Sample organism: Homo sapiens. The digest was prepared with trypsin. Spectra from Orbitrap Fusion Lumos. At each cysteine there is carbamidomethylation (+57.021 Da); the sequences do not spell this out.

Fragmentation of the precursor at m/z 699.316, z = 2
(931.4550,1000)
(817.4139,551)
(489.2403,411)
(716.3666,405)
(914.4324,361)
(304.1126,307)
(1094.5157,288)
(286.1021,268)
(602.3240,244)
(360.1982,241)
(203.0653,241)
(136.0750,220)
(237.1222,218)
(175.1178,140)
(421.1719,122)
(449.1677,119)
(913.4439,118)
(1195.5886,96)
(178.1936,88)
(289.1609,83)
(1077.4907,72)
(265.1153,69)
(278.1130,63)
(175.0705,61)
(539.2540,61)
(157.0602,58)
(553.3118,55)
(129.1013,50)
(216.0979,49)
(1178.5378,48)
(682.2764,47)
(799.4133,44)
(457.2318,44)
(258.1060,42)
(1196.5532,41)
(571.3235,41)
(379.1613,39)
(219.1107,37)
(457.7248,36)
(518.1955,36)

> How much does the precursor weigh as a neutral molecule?
Mass (neutral) 1396.617 Da, computed as (m/z − 1.00728) × 2.

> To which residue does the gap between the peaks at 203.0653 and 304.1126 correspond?
The separation is 101.0473, consistent with threonine (T) at residue mass 101.0477.

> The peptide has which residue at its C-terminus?
Arginine, R.

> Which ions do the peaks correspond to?
- 175.12: y1
- 289.16: y2
- 360.20: y3
- 489.24: y4
- 602.32: y5
- 716.37: y6
- 817.41: y7
- 931.46: y8
- 1094.52: y9
- 203.07: b2
- 304.11: b3
- 913.44: y8-H2O
- 914.43: y8-NH3
- 457.23: y8-H2O^2
- 1077.49: y9-NH3
- 539.25: y9-NH3^2
- 1178.54: y10-NH3
- 286.10: b3-H2O
- 449.17: b4-H2O
- 175.07: a2
- 216.10: internal NT
- 237.12: internal TY-CO
- 265.12: internal TY
- 278.11: internal YN
- 379.16: internal TYN
- 136.08: imm(Y)

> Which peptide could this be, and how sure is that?
SDTYNTNIEANR
ID confidence: very strong